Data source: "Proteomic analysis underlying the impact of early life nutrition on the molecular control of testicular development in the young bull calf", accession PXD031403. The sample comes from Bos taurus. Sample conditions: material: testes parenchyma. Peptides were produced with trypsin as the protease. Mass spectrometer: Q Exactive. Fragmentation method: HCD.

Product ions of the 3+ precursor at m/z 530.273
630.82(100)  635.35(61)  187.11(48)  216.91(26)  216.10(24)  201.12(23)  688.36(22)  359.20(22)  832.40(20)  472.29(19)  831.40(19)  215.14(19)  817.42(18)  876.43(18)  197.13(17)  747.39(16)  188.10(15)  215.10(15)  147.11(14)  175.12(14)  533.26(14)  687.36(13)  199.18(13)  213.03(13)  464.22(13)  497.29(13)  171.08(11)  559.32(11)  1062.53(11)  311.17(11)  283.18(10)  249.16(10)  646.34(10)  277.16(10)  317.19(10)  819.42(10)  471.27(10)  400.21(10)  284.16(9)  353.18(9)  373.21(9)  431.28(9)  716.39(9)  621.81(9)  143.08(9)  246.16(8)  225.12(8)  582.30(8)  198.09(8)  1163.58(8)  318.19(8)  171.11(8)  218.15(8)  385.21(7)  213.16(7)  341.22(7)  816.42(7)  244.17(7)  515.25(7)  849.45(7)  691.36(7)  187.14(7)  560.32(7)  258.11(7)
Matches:
- NTLPTK[Carboxymethyl]ETIEQEK (0.75)
- anything else (0.25)
Precursor neutral mass: 1587.797 Da
Peak identities: 147.11 -> y1 +K; 533.26 -> y4 +EQE; 646.34 -> y5 +I; 747.39 -> y6 +T; 876.43 -> y7 +E; 1062.53 -> y8 +K[Carboxymethyl]; 1163.58 -> y9 +T; 582.30 -> y9++; 630.82 -> y10++ +P; 687.36 -> y11++ +L; 216.10 -> b2 +NT; 515.25 -> y4-H2O; 621.81 -> y10-H2O++; 198.09 -> b2-H2O; 311.17 -> b3-H2O; 188.10 -> a2; 385.21 -> int(PTK[Carboxymethyl])